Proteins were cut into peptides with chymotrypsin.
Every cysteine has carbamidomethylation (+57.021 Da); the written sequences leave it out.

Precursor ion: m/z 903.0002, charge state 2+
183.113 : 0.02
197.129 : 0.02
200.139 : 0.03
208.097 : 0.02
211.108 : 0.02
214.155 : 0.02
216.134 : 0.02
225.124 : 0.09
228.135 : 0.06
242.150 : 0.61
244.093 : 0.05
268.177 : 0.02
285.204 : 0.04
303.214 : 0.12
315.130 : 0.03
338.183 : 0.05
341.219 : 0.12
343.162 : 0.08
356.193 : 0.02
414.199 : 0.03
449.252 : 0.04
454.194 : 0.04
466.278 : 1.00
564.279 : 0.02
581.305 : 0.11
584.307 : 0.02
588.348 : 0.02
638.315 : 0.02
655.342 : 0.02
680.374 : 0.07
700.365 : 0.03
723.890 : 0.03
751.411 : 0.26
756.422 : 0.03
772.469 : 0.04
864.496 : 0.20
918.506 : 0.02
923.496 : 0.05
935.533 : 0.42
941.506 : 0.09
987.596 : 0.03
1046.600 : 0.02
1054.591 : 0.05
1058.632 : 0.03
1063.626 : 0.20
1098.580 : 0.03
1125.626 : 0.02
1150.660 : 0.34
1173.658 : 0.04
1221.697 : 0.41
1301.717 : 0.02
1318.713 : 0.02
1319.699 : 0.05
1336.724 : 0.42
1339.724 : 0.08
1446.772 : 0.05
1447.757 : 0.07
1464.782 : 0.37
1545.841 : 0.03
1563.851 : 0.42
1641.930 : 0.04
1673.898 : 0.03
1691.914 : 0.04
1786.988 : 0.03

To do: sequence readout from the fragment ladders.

The precursor at m/z 903.0002, charge 2+, has a neutral mass of 1803.986 Da.

y ladder, read from the C-terminal end, beginning with water plus a proton (19.018):
y2 338.183: +319.165 = perhaps R + Y (order unknown)
y3 466.278: +128.095 = K
y4 581.305: +115.027 = D
y5 680.374: +99.069 = V
y6 751.411: +71.037 = A
y7 864.496: +113.085 = L/I
y8 935.533: +71.037 = A
y9 1063.626: +128.093 = K
y10 1150.660: +87.034 = S
y11 1221.697: +71.037 = A
y12 1336.724: +115.027 = D
y13 1464.782: +128.058 = Q
y14 1563.851: +99.069 = V
y15 1691.914: +128.063 = Q
Mass difference, last y ion to MH+: 113.08 = L/I

For the b series, read from the N-terminus and start from a proton (1.007):
b2 242.150: +241.143 = perhaps L/I + Q (order unknown)
b3 341.219: +99.069 = V
b5 584.307: +243.088 = perhaps D + Q, or E + N, or G + W (order unknown)
b6 655.342: +71.035 = A
b? 941.506: +286.164 = an unread stretch
b? 1054.591: +113.085 = L/I
b? 1125.626: +71.035 = A
b? 1339.724: +214.098 = perhaps D + V (order unknown)
Beyond the last b ion, up to the whole peptide (MH+, less water): 447.26 = an unread stretch

Putting the steps together: LQVQDASKALAVDK(319.165 Da). This is not a full sequence. I and L are not distinguished.

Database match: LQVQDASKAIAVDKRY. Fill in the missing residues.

- RY: calculated 319.164, observed 319.165
Calculated mass 1803.984 Da; observed 1803.986 Da.

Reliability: confident
Peak identities:
466.278: y3+
242.150: b2+
1336.724: y12+
1563.851: y14+
935.533: y8+
1221.697: y11+
1464.782: y13+
1150.660: y10+
751.411: y6+
864.496: y7+
1063.626: y9+
341.219: b3+
581.305: y4+
225.124: b2-NH3+
941.506: b9+
343.162: int VQD
1339.724: b13+
1447.757: y13-NH3+
680.374: y5+
228.135: int QV
338.183: y2+
1054.591: b10+
244.093: int QD
1446.772: y13-H2O+
1319.699: y12-NH3+
923.496: b9-H2O+
285.204: int KR
1691.914: y15+
449.252: y3-NH3+
315.130: int QDA
1545.841: y14-H2O+
723.890: y13-H2O++
200.139: int KA
1673.898: y15-H2O+
414.199: int VQDA
214.155: a2+
584.307: b5+
216.134: int SK
1318.713: y12-H2O+
356.193: int QVQ
918.506: y8-NH3+
655.342: b6+
564.279: y4-NH3+
1125.626: b11+
1046.600: y9-NH3+
638.315: b6-NH3+